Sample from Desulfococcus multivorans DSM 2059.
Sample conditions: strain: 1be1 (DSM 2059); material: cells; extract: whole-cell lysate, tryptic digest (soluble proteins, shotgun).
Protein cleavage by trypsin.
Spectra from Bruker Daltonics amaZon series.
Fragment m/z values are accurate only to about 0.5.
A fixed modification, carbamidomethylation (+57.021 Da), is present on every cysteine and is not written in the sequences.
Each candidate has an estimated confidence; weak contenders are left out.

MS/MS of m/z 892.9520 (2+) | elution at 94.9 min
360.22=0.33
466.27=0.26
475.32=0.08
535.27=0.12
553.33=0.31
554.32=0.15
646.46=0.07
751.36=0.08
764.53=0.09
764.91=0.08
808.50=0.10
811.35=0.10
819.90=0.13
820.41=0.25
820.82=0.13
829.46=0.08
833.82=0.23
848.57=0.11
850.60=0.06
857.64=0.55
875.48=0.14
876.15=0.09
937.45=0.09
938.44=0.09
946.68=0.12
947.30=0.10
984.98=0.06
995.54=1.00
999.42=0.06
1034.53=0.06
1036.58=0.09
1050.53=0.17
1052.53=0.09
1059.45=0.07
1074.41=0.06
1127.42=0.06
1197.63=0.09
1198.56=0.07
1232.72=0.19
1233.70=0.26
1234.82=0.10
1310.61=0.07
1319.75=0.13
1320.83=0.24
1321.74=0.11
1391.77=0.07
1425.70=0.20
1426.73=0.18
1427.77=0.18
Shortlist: {"LGSHASPTGELFLDNVK": "very strong, 99%"}
Formula: C79H125N21O26 | Matched intensity: 38% | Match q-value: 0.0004 | Protein's organism: Desulfococcus multivorans | Neutral mass: 1783.889 Da | Stretches of unproven order: L1-S3, H4-A5, P7-T8, N15-K17
Ion assignments:
y3	360.22
b6	553.33
b5	466.27
b14	1425.70
y11	1232.72
b14 M+1	1426.73
b11	1050.53
b6 M+1	554.32
y12	1319.75
b6-H2O	535.27
y7	848.57
b9	808.50
b12	1197.63
y14²⁺	764.53
b10	937.45
y4	475.32
b8	751.36
b12 M+1	1198.56
b13	1310.61
y9	1034.53